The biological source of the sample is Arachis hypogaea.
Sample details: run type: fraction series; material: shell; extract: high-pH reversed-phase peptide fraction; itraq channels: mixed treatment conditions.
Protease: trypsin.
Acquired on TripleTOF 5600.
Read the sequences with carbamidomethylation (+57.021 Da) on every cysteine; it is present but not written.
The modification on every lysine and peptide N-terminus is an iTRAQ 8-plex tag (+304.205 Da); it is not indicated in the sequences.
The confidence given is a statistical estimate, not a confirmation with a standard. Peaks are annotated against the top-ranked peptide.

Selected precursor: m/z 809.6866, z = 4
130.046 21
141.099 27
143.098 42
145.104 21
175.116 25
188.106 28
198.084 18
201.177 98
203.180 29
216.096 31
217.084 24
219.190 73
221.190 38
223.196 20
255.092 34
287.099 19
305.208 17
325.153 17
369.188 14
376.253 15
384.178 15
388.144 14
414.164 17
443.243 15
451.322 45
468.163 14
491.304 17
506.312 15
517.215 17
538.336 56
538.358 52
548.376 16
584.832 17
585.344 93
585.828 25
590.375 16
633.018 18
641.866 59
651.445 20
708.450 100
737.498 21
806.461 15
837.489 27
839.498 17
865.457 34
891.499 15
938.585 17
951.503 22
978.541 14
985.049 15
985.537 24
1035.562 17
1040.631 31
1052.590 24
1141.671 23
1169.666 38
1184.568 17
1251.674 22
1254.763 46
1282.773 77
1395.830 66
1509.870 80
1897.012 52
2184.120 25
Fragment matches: 451.322 -> y1 +K; 538.358 -> y2 +S; 651.445 -> y3 +L; 708.450 -> y4 +G; 837.489 -> y5 +E; 1052.590 -> y7 +NT; 1040.631 -> b4; 1169.666 -> b5 +E; 585.344 -> b5^2+; 641.866 -> b6^2+ +I; 1395.830 -> b7 +I; 1509.870 -> b8 +N; 891.499 -> b11^2+ +TGN; 1897.012 -> b12 +D; 2184.120 -> b15 +ASE; 1035.562 -> y7-17; 1141.671 -> a5; 287.099 -> internal GND; 388.144 -> internal TGND
Candidate peptides:
* KSSEEIINTGNDASENTEGLSK - very high, 99%
Formula: C114[13C]21H227N36[15N]3O51; Error: +5.8 ppm; Backbone bonds with an ion: 13 of 21; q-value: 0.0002; Neutral mass: 3234.717 Da; Stretches of unproven order: K1-E4, T9-N11, A13-E15, N16-T17